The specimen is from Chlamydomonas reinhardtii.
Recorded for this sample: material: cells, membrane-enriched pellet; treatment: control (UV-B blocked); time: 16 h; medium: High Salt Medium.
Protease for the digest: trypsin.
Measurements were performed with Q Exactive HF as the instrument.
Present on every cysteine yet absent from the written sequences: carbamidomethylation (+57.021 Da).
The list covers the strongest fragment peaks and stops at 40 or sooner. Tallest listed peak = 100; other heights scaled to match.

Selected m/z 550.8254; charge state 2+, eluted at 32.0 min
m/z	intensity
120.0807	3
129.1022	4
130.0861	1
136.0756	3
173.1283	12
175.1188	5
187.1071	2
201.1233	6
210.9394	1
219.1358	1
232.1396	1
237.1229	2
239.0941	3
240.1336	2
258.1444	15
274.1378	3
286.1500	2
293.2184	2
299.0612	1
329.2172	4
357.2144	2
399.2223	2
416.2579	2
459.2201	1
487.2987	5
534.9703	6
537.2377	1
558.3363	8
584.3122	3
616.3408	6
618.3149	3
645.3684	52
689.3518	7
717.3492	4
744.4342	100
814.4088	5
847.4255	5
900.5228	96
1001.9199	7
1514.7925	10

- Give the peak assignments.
  175.1188,y1+
416.2579,y3+
487.2987,y4+
558.3363,y5+
645.3684,y6+
744.4342,y7+
900.5228,y9+
201.1233,b2+
258.1444,b3+
357.2144,b4+
286.1500,y2-NH3+
240.1336,b3-H2O+
173.1283,a2+
329.2172,a4+
187.1071,int VS

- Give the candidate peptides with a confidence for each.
  SLGVVSAALQR (0.99)

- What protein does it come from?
  Band 7 domain-containing protein (CHLRE_19g750847v5, A0A2K3CNF3), residues 314 to 324.

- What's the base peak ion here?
  Assignment for m/z 744.4342: y7+, i.e. the last 7 residues (VSAALQR), charge 1+.

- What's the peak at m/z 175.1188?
  m/z 175.1188: y1+, the last residue (R), charge 1+.

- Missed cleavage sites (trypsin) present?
  No missed sites.